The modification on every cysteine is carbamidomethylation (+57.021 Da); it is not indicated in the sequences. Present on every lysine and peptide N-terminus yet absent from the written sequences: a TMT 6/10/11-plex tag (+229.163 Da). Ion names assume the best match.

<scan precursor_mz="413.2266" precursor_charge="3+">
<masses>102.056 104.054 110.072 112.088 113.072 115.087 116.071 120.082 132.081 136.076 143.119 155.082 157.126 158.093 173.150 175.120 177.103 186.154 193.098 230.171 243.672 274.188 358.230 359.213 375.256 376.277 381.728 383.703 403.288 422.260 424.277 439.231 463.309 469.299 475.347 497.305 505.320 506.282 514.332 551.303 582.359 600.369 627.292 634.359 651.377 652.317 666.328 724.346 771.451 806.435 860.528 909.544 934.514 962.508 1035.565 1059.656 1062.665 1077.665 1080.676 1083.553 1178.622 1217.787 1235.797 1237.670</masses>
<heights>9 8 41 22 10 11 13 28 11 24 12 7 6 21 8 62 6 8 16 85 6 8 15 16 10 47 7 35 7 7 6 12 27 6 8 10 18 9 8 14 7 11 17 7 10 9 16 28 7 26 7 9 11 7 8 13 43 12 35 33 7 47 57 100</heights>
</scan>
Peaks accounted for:
mz,ion
175.12,y1 +R
439.23,y3 +YT
627.29,y5 +GM
724.35,y6 +P
358.23,b1 +Q
514.33,b2 +R
962.51,b6
158.09,y1-NH3
497.31,b2-NH3
651.38,b4-NH3
934.51,a6
1237.67,precursor
104.05,M immonium
112.09,R-NH3 immonium
136.08,Y immonium
230.17,cleaved tag
Candidate sequences: {"QRPGMYTR": "very high"}
PTMs: only the fixed ones; Error: -1.6 ppm; Intensity explained: 36%; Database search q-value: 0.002; Protein match: DNA topoisomerase 4 subunit B (parE, Q0K8C2); Position in protein: 24-31; Organism: Cupriavidus necator; Observed mass: 1236.658 Da; Residues whose order the peaks leave open: G4-M5

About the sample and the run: The sample was obtained from Cupriavidus necator H16. Sample conditions: strain: H16; material: cells. The proteins had been digested by trypsin. Tandem mass spectra were obtained on Q Exactive. Processing: isotope clusters collapsed and converted to charge 1; other peaks left as measured.